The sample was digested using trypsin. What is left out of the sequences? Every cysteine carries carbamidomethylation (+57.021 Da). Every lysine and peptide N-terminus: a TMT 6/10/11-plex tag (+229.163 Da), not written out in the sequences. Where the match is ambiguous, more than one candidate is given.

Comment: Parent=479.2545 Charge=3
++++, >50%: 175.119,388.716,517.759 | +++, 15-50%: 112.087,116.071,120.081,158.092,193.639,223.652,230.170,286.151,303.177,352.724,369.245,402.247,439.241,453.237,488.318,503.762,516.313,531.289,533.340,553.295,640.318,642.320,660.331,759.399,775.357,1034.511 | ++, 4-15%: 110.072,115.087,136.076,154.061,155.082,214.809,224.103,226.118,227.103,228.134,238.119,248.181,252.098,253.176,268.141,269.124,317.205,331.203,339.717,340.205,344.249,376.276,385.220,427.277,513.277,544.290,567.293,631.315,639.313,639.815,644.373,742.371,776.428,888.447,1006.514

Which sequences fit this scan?
RFQDEEVQR
Estimated probability: 99%
Next best: none found

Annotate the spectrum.
mz,ion
175.119,y1
303.177,y2
402.247,y3
531.289,y4
660.331,y5
775.357,y6
193.639,b1++
533.340,b2
331.203,b3++
776.428,b4
388.716,b4++
453.237,b5++
1034.511,b6
517.759,b6++
567.293,b7++
158.092,y1-NH3
286.151,y2-NH3
385.220,y3-NH3
513.277,y4-H2O
642.320,y5-H2O
516.313,b2-NH3
644.373,b3-NH3
759.399,b4-NH3
888.447,b5-NH3
1006.514,a6
228.134,internal VQ
112.087,imm(R-NH3)
120.081,imm(F)
230.170,tag ion

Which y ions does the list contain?
y1, y2, y3, y4, y5 and y6.

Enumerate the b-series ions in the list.
b1, b2, b3, b4, b5, b6 and b7.